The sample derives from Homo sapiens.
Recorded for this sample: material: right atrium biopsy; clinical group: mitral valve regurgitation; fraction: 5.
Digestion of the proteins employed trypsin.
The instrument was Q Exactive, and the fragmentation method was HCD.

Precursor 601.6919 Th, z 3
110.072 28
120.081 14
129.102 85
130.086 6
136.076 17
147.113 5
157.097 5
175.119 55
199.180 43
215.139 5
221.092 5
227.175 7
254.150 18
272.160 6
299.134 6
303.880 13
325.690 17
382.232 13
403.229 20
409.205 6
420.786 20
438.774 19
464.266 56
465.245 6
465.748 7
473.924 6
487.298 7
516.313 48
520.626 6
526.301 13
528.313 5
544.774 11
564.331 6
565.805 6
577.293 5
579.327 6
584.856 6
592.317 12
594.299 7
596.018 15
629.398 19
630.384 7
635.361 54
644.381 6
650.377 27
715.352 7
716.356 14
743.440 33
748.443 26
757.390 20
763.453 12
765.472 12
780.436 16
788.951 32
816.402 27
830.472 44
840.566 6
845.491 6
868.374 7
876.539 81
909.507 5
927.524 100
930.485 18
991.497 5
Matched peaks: 110.072 = imm(H) | 175.119 = y1 | 199.180 = a2 | 227.175 = b2 | 299.134 = int PSN | 403.229 = y3 | 438.774 = b7 2+ | 464.266 = y8 2+ | 487.298 = b8 2+ | 516.313 = y4 | 526.301 = y13 3+ | 528.313 = y9 2+ | 579.327 = b10-NH3 2+ | 584.856 = y10 2+ | 596.018 = prec-NH3 3+ | 629.398 = y5 | 635.361 = b5 | 644.381 = b11 2+ | 743.440 = y6 | 748.443 = b6 | 780.436 = y13-NH3 2+ | 788.951 = y13 2+ | 830.472 = y7 | 845.491 = y14 2+ | 876.539 = b7 | 909.507 = y8-H2O | 927.524 = y8
Ranking:
* IIHRDIKPSNILLDR | confident
Modified residues: none
Formula: C80H139N25O22
Calculated monoisotopic mass: 1802.0527 Da
Precursor mass error: +0.7 ppm
Explained intensity: 62%
Cleavages seen: 11 of 14
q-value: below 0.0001
From protein: Dual specificity mitogen-activated protein kinase kinase 4 (MAP2K4, P45985)
Species: Homo sapiens
Observed mass: 1802.054 Da
Order not shown by the fragments: H3-D5, L13-D14